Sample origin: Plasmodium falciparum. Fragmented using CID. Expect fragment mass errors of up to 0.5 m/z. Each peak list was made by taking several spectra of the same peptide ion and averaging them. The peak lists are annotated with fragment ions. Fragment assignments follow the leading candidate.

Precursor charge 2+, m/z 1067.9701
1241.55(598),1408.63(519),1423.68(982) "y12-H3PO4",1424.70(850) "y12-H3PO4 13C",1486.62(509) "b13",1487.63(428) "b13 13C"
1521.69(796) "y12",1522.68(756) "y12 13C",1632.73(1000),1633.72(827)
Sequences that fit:
  SGLEVQNS[Phospho]DDDFVQNLFK (confidence 55%)